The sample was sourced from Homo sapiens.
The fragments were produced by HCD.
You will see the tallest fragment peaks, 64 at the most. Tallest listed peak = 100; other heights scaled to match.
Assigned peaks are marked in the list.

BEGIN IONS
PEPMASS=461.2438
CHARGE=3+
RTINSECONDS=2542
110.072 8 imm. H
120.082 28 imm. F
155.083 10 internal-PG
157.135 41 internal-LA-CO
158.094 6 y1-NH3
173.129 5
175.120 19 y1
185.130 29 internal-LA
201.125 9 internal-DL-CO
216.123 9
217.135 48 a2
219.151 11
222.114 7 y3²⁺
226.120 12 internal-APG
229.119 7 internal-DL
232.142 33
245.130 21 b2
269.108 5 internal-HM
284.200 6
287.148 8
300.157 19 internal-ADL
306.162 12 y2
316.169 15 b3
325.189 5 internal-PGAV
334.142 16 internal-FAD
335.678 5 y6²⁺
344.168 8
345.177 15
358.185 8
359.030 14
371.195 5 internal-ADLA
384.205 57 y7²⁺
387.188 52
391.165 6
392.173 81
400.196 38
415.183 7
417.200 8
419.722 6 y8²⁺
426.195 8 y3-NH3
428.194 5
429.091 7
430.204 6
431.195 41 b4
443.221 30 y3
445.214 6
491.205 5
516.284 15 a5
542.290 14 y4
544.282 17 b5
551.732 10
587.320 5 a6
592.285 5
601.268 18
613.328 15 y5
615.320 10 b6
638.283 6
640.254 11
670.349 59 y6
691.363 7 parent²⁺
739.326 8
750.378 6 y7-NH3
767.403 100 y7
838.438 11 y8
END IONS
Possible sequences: {"PFADLAPGAVHMR": "99%"}
Chemical formula: C62H96N18O16S
Error: +8.9 ppm
Explained intensity: 65%
Cleavages seen: 11 of 12
Source protein: Ribonuclease P protein subunit p25 (RPP25, Q9BUL9)
Organism: Homo sapiens
Order taken from the database: P1-F2